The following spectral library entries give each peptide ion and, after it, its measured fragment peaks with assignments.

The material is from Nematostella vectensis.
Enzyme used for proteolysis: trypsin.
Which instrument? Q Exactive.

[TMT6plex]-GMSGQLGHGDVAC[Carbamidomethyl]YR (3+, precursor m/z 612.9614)
101.071 62 imm(Q)
104.053 30 imm(M)
110.071 999 imm(H)
112.087 51 imm(R-NH3)
133.043 37 imm(C(cam))
136.075 75 imm(Y)
140.046 36
158.092 61 y1-NH3
167.092 162 int GH-CO
175.119 299 y1
176.159 51
186.087 35 int GQ
188.159 32
195.087 173 int GH
230.169 227 intact tag
248.180 81
287.190 41 b1
310.113 45 int HGD
321.155 58 y2-NH3
358.227 45
376.275 74
418.230 73 b2
472.270 45
481.185 50 y3-NH3
498.210 30 y3
505.263 95 b3
544.273 51 b4-H2O
562.283 153 b4
569.248 102 y4
579.308 136
604.311 36
662.346 175 a5
668.316 268 y5
675.352 31
675.384 39
690.341 528 b5
753.376 31
775.429 69 a6
783.342 122 y6
803.425 172 b6
839.465 42
840.364 566 y7
843.419 36 b7-NH3
860.446 274 b7
867.419 36
917.551 48
959.424 34
969.511 63 a8
977.422 288 y8
997.505 42 b8
999.406 106
1031.636 43
1034.442 180 y9
1054.528 44 b9
1066.509 67
1067.510 175
1117.578 37
1147.525 47 y10
1159.682 48
1169.551 138 b10
1224.636 639
1268.621 36 b11
1678.931 91
1818.851 50
P(correct): 99%

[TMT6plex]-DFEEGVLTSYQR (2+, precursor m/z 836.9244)
101.071 84 imm(Q)
110.071 159
112.051 90
112.087 62 imm(R-NH3)
116.070 71
120.081 92 imm(F)
136.075 357 imm(Y)
138.054 68
140.047 445
158.092 125 y1-NH3
164.047 88
168.065 100
175.118 807 y1
176.159 166
182.057 62
188.159 163
230.169 824 intact tag
232.140 144
266.078 83
268.140 109
273.212 131
286.150 186 y2-NH3
292.128 91 int YQ
303.177 69 y2
307.105 129
325.115 89
345.196 693 b1
376.275 161
404.190 67
449.214 87 y3-NH3
464.269 107 a2
492.265 159 b2
553.270 88 y4
558.344 68
591.292 78 y10++
593.312 123 a3
621.305 270 b3
654.321 77 y5
655.831 506
711.377 64
720.370 77
722.356 77 a4
750.346 220 b4
767.401 139 y6
807.368 564 b5
814.909 130
827.915 353 precursor-H2O++
851.414 75
878.443 135 a6
906.438 568 b6
923.492 412 y8
1019.522 268 b7
1052.533 226 y9
1120.567 114 b8
1152.536 70
1181.572 153 y10
1189.579 80 b9-H2O
1207.606 95 b9
1328.640 438 y11
1443.656 165
1497.681 176
1514.709 338
1515.514 69
1515.704 999
P(correct): 99%